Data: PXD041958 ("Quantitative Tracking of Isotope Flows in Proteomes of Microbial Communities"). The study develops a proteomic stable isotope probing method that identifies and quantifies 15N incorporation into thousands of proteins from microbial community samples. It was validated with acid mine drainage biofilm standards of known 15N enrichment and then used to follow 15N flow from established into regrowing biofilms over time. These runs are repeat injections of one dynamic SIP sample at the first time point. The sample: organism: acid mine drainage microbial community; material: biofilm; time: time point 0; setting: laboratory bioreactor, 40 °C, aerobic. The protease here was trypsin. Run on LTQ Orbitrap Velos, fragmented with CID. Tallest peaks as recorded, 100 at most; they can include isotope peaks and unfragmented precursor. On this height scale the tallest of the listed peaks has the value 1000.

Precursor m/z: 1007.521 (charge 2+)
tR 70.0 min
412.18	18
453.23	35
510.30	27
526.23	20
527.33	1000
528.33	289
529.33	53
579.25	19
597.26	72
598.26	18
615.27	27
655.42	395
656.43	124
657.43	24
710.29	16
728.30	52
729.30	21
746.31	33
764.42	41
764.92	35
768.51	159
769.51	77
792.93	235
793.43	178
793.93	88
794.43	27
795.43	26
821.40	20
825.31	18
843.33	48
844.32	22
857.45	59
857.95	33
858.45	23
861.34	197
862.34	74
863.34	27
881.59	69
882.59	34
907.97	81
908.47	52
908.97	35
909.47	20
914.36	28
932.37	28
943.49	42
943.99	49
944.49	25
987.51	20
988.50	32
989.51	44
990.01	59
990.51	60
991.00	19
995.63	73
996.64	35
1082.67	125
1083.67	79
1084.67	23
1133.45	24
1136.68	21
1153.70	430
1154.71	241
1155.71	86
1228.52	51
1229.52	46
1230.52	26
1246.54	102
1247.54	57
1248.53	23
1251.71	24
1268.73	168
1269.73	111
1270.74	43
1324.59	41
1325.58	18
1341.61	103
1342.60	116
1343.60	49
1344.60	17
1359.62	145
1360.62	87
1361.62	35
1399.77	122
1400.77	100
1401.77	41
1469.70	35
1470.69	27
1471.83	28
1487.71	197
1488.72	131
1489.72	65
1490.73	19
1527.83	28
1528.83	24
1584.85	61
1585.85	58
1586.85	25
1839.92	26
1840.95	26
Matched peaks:
y5	527.33
y6 +K	655.42
y7 +L	768.51
y8 +L	881.59
y9 +N	995.63
y10 +S	1082.67
y11 +A	1153.70
y12 +D	1268.73
y13 +M	1399.77
y15 +GA	1527.83
y15^2	764.42
y16 +G	1584.85
y16^2	792.93
y17^2 +E	857.45
y18^2 +T	907.97
y19^2 +A	943.49
b8	615.27
b9 +M	746.31
b10 +D	861.34
b11 +A	932.37
b13 +SN	1133.45
b14 +L	1246.54
b15 +L	1359.62
b16 +K	1487.71
b20	1839.92
y5-NH3	510.30
y11-NH3	1136.68
y12-NH3	1251.71
b5-H2O	412.18
b7-H2O	526.23
b8-H2O	597.26
b9-H2O	728.30
b10-H2O	843.33
b11-H2O	914.36
b14-H2O	1228.52
b15-H2O	1341.61
b15-NH3	1342.60
b16-H2O	1469.70
y5 isotope	528.33
y5 2nd isotope	529.33
b8-H2O isotope	598.26
y6 isotope	656.43
y6 2nd isotope	657.43
b9-H2O isotope	729.30
y15^2 isotope	764.92
y7 isotope	769.51
y16^2 isotope	793.43
y16^2 2nd isotope	793.93
y16^2 3rd isotope	794.43
y17^2 isotope	857.95
y17^2 2nd isotope	858.45
b10 isotope	862.34
b10 2nd isotope	863.34
y8 isotope	882.59
y18^2 isotope	908.47
y18^2 2nd isotope	908.97
y18^2 3rd isotope	909.47
y19^2 isotope	943.99
y19^2 2nd isotope	944.49
y9 isotope	996.64
y10 isotope	1083.67
y10 2nd isotope	1084.67
y11 isotope	1154.71
y11 2nd isotope	1155.71
b14-H2O isotope	1229.52
b14-H2O 2nd isotope	1230.52
b14 isotope	1247.54
b14 2nd isotope	1248.53
y12 isotope	1269.73
y12 2nd isotope	1270.74
b15-NH3 isotope	1343.60
b15-NH3 2nd isotope	1344.60
b15 isotope	1360.62
b15 2nd isotope	1361.62
y13 isotope	1400.77
y13 2nd isotope	1401.77
b16 isotope	1488.72
b16 2nd isotope	1489.72
b16 3rd isotope	1490.73
y15 isotope	1528.83
y16 isotope	1585.85
y16 2nd isotope	1586.85
Likeliest peptide: AGATEGGAMDASNLLKPALAR [0.99]
Theoretical neutral mass: 2013.0313 Da | Intensity explained: 93% | Bond coverage: 15 of 20 | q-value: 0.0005 | Measured neutral mass: 2013.027 Da